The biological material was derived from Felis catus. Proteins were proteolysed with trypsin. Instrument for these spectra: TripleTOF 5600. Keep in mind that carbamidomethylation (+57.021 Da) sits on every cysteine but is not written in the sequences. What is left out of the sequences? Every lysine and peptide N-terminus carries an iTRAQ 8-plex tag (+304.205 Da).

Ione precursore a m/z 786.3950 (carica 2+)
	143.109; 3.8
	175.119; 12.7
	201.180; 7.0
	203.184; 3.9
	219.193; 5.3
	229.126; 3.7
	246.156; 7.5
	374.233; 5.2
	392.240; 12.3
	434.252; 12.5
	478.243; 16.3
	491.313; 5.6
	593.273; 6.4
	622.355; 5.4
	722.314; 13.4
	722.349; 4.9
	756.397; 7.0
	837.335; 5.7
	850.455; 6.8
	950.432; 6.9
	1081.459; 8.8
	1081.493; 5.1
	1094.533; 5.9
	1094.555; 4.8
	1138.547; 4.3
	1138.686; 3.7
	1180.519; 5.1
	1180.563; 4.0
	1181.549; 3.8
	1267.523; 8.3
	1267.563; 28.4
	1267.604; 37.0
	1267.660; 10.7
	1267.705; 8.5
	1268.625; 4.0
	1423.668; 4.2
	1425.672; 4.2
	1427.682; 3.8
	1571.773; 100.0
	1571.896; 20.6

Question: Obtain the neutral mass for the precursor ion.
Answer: 1570.775 Da; that is (m/z − 1.00728) times 2.

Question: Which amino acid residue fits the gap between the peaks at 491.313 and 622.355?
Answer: The interval measures 131.042 and matches methionine (M), residue mass 131.040.

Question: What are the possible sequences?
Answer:
* SVMIDEDMTAR: almost certain, 99%

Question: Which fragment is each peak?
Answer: 175.119: y1, 229.126: y2-NH3, 246.156: y2, 392.240: b1, 478.243: y4, 491.313: b2, 593.273: y5, 622.355: b3, 722.314: y6, 837.335: y7, 850.455: b5, 950.432: y8, 1081.459: y9, 1094.533: b7, 1180.519: y10, 1571.773: prec